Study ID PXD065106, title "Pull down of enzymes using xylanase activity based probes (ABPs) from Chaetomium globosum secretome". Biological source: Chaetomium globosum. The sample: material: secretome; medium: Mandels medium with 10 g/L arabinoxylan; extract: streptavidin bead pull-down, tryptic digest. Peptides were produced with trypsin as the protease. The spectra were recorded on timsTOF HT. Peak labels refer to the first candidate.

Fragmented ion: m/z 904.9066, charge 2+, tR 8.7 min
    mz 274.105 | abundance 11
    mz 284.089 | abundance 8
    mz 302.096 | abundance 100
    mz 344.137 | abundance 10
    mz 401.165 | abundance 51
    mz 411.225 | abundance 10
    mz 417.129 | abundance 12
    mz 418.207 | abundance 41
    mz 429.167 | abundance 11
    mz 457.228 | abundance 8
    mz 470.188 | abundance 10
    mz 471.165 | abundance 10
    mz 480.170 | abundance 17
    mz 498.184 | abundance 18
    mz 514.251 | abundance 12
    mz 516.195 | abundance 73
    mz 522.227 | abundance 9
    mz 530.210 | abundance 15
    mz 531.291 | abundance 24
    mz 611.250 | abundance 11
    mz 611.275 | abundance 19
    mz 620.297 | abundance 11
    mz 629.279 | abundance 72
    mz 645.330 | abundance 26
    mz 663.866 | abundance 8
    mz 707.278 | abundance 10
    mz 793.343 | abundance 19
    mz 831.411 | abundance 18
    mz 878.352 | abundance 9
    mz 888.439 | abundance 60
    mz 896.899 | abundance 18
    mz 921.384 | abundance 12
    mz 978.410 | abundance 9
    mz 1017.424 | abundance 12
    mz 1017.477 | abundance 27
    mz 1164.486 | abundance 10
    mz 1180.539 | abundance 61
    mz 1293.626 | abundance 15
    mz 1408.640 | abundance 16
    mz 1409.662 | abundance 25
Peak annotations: [(418.207, "y3 +NER"), (531.291, "y4 +L"), (645.330, "y5 +N"), (831.411, "y6 +W"), (888.439, "y7 +G"), (1017.477, "y8 +E"), (1180.539, "y9 +Y"), (1293.626, "y10 +I"), (1408.640, "y11 +D"), (302.096, "b3 +DGE"), (401.165, "b4 +V"), (516.195, "b5 +D"), (629.279, "b6 +I"), (921.384, "b8 +YE"), (978.410, "b9 +G"), (1164.486, "b10 +W"), (284.089, "b3-18"), (498.184, "b5-18"), (611.275, "b6-18"), (274.105, "a3"), (457.228, "internal EVDI")]
Plausible peptides:
* DGEVDIYEGWNLNER, 99%
Elemental formula: C78H113N21O29 | Monoisotopic mass: 1807.8013 Da | Precursor error: -1.5 ppm | Source protein: GH16 domain-containing protein (CHGG_00648, Q2HGK6) | Taxon: Chaetomium globosum | Measured neutral mass: 1807.799 Da | Stretches of unproven order: D1-E3, N13-R15